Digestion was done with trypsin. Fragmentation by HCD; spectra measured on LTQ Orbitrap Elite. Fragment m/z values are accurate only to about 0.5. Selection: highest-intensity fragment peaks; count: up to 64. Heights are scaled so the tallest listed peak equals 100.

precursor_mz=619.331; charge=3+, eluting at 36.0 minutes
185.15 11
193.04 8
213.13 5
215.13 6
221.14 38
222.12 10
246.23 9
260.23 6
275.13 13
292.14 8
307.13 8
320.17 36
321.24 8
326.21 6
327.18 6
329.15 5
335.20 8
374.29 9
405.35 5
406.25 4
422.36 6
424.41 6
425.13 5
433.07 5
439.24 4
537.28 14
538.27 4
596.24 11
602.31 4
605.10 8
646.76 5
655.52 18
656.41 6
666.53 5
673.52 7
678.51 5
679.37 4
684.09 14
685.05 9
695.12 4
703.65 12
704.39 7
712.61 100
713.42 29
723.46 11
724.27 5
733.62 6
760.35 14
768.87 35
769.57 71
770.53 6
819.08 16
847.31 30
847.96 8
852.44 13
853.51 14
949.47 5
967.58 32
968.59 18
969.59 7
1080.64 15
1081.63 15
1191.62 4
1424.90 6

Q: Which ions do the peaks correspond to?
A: 246.23 = y2+ +VK, 374.29 = y3+ +K, 537.28 = y4+ +Y, 723.46 = y6+ +SV, 852.44 = y7+ +E, 967.58 = y8+ +D, 1080.64 = y9+ +I, 605.10 = y10++ +Q, 655.52 = y11++ +T, 684.09 = y12++ +G, 712.61 = y13++ +G, 768.87 = y14++ +I, 847.31 = y16++ +GV, 221.14 = b2+ +YG, 320.17 = b3+ +V, 949.47 = y8-H2O+, 1191.62 = y10-NH3+, 193.04 = a2+, 292.14 = a3+, 538.27 = y4+ iso1, 724.27 = y6+ iso1, 968.59 = y8+ iso1

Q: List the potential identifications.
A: YGVIGGTQIDESVYKVK
How sure: 0.99

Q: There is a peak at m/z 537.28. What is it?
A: Peak m/z 537.28 -> y4+: the last 4 residues (YKVK), charge 1+.

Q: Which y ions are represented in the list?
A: y2, y3, y4, y6, y7, y8, y9, y10, y11, y12, y13, y14 and y16.